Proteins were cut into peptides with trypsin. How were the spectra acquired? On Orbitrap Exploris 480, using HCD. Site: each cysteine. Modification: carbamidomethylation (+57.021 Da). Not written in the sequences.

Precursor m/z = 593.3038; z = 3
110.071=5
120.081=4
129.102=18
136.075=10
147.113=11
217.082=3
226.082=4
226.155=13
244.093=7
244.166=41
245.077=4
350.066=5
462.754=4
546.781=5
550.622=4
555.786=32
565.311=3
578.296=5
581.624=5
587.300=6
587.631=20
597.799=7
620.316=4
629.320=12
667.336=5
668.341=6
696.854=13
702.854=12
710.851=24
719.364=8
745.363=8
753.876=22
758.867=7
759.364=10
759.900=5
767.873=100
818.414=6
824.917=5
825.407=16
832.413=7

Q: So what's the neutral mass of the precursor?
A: Using (m/z − 1.00728) × 3, the mass is 1776.890 Da.

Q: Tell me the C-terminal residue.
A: Lysine, K.

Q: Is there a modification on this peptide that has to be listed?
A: No.

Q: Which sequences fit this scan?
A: ENIARPSRADFYNPK [confident]

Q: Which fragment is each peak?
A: 767.873 (b13^2); 244.166 (y2); 555.786 (b10^2); 710.851 (b12^2); 587.631 (parent-17^3); 129.102 (y1-18); 226.155 (y2-18); 629.320 (b11^2); 702.854 (y12-17^2); 147.113 (y1); 136.075 (immonium Y); 759.364 (b13-17^2); 597.799 (y10^2); 758.867 (b13-18^2); 244.093 (b2); 668.341 (y5); 587.300 (parent-18^3); 667.336 (y11-17^2); 546.781 (b10-18^2); 226.082 (b2-18); 120.081 (immonium F); 620.316 (b11-18^2); 462.754 (b8^2)

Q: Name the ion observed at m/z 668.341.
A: Ion: y5. m/z: 668.341. Corresponds to the last 5 residues (FYNPK), charge 1+.